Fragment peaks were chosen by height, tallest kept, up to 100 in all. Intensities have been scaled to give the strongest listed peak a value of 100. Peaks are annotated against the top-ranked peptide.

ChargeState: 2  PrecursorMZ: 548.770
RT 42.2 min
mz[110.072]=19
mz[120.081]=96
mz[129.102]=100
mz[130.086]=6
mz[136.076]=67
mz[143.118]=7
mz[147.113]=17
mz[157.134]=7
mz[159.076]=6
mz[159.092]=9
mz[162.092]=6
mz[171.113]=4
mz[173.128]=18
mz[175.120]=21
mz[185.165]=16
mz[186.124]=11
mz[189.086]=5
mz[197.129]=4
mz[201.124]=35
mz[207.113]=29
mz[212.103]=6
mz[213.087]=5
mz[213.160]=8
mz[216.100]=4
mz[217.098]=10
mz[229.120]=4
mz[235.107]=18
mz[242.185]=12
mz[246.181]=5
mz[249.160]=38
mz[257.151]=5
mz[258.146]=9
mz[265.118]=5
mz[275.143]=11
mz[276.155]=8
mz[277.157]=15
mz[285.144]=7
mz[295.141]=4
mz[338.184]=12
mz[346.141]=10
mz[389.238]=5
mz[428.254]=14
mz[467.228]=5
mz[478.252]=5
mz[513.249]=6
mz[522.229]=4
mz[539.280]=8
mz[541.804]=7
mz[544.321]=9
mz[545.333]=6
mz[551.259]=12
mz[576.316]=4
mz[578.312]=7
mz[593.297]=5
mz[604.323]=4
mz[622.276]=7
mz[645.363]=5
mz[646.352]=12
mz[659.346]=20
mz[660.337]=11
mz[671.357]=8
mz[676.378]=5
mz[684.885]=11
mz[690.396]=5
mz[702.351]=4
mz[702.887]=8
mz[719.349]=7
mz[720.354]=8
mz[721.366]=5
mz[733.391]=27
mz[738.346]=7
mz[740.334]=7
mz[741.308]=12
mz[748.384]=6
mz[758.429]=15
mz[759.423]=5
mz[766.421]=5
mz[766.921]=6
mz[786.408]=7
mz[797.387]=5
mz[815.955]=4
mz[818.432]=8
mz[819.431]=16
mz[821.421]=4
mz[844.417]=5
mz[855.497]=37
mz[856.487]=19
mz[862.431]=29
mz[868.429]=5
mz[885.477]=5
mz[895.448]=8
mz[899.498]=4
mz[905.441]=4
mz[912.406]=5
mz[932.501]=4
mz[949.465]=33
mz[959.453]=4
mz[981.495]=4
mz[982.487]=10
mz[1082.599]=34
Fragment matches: 120.081: imm(F); 129.102: y1-H2O; 130.086: y1-NH3; 147.113: y1; 159.092: imm(W); 207.113: a2; 217.098: b2-H2O; 235.107: b2; 258.146: y2-H2O; 276.155: y2; 346.141: b3-H2O; 389.238: y3; 733.391: y6; 844.417: y7-H2O; 862.431: y7; 949.465: y8
Rank 1: FSEWSAIEK
P(correct): 0.98
Alternative assignments: -
Chemical formula: C51H73N11O16; Calculated monoisotopic mass: 1095.5237 Da; Bond coverage: 6 of 8; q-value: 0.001; Precursor neutral mass: 1095.525 Da; Peptide ends: one end was not made by the enzyme

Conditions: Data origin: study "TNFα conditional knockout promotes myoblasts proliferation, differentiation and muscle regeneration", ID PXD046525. The biological material was derived from Mus musculus. Experimental condition: material: primary myoblasts; genotype: floxed control (Tnf flox); time: 2 days differentiation; extract: cytoplasmic protein fraction. Protease: trypsin. MS/MS on Orbitrap Exploris 480, fragmentation by HCD.